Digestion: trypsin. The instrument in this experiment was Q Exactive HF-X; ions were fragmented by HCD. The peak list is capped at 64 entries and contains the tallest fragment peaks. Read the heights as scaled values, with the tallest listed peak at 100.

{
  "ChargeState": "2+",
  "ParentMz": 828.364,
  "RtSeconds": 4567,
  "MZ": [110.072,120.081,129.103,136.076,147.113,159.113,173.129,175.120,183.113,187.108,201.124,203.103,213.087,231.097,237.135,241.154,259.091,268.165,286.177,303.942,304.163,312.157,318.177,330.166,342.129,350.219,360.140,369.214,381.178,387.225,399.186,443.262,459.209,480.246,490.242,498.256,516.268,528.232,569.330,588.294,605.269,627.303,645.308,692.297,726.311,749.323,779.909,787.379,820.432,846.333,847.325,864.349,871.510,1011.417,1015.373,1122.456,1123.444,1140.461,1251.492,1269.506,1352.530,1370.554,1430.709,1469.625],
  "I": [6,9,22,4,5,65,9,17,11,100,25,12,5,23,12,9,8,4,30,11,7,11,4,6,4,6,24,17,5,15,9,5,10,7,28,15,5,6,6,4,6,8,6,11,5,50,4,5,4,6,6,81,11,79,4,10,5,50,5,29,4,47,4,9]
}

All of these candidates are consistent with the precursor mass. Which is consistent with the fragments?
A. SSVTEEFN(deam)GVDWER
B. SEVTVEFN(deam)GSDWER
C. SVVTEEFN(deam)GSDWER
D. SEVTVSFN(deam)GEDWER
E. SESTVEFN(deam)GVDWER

C, peptide SVVTEEFN(deam)GSDWER.

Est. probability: 99%
Peak labels: 120.081 = immonium F | 159.113 = a2 | 173.129 = int. VT-28 | 175.120 = y1 | 183.113 = int. VT-18 | 187.108 = b2 | 201.124 = int. VT | 203.103 = int. TE-28 | 213.087 = int. TE-18 | 231.097 = int. TE | 259.091 = int. EE | 268.165 = b3-18 | 286.177 = b3 | 304.163 = y2 | 312.157 = int. VTE-18 | 330.166 = int. VTE | 342.129 = int. TEE-18 | 360.140 = int. TEE | 369.214 = b4-18 | 387.225 = b4 | 459.209 = int. VTEE | 490.242 = y3 | 498.256 = b5-18 | 516.268 = b5 | 605.269 = y4 | 627.303 = b6-18 | 645.308 = b6 | 692.297 = y5 | 726.311 = y12-18^2 | 749.323 = y6 | 846.333 = y7-18 | 847.325 = y7-17 | 864.349 = y7 | 1011.417 = y8 | 1122.456 = y9-18 | 1123.444 = y9-17 | 1140.461 = y9 | 1251.492 = y10-18 | 1269.506 = y10 | 1352.530 = y11-18 | 1370.554 = y11 | 1469.625 = y12